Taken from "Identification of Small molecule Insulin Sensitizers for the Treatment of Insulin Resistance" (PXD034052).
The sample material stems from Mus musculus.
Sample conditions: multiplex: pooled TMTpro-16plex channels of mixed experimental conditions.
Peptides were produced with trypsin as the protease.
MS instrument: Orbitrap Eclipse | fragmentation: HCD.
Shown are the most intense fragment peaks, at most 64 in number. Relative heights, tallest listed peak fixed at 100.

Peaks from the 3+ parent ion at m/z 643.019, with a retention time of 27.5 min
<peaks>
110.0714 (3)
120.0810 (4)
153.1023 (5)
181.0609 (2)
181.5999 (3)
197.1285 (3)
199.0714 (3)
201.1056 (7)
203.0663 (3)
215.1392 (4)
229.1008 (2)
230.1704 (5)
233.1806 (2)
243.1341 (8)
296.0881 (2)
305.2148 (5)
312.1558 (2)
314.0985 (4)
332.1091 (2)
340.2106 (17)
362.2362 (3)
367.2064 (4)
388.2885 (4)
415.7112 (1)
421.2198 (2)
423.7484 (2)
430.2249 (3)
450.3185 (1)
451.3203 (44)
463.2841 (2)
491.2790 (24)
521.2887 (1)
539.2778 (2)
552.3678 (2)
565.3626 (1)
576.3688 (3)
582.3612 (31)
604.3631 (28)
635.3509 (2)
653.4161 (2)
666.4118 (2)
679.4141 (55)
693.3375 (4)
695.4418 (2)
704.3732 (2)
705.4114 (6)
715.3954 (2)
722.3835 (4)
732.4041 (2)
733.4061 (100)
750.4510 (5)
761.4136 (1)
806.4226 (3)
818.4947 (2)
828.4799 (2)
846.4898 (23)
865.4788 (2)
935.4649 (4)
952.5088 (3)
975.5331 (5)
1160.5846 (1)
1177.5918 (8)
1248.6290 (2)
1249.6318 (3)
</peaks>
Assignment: [+304.2071]-GEIEIESDAPMK[+304.2071] (confidence 99%)
Modified residues: a TMTpro tag on the N-terminus and a TMTpro tag on K12
Chemical formula: C71[13C]14H141N15[15N]4O28S
Theoretical neutral mass: 1926.0265 Da
Matched intensity: 82%
Backbone bonds with an ion: 11 of 11
From protein: PHD finger protein 3 (Phf3, B2RQG2)
Organism: Mus musculus
Residues whose order the peaks leave open: none
Annotation:
<peaks>
110.0714 (3) unassigned
120.0810 (4) unassigned
153.1023 (5) unassigned
181.0609 (2) unassigned
181.5999 (3) unassigned
197.1285 (3) unassigned
199.0714 (3) unassigned
201.1056 (7) int PM-CO
203.0663 (3) int SD
215.1392 (4) int EI-CO
229.1008 (2) int PM
230.1704 (5) unassigned
233.1806 (2) unassigned
243.1341 (8) int EI
296.0881 (2) unassigned
305.2148 (5) cleaved tag
312.1558 (2) unassigned
314.0985 (4) int ESD-H2O
332.1091 (2) int ESD
340.2106 (17) y3^2
362.2362 (3) b1
367.2064 (4) unassigned
388.2885 (4) unassigned
415.7112 (1) unassigned
421.2198 (2) unassigned
423.7484 (2) unassigned
430.2249 (3) unassigned
450.3185 (1) unassigned
451.3203 (44) y1
463.2841 (2) a2
491.2790 (24) b2
521.2887 (1) unassigned
539.2778 (2) unassigned
552.3678 (2) unassigned
565.3626 (1) unassigned
576.3688 (3) a3
582.3612 (31) y2
604.3631 (28) b3
635.3509 (2) unassigned
653.4161 (2) unassigned
666.4118 (2) unassigned
679.4141 (55) y3
693.3375 (4) unassigned
695.4418 (2) unassigned
704.3732 (2) unassigned
705.4114 (6) a4
715.3954 (2) b4-H2O
722.3835 (4) unassigned
732.4041 (2) unassigned
733.4061 (100) b4
750.4510 (5) y4
761.4136 (1) unassigned
806.4226 (3) unassigned
818.4947 (2) a5
828.4799 (2) b5-H2O
846.4898 (23) b5
865.4788 (2) y5
935.4649 (4) unassigned
952.5088 (3) y6
975.5331 (5) b6
1160.5846 (1) unassigned
1177.5918 (8) b8
1248.6290 (2) b9
1249.6318 (3) b9+i
</peaks>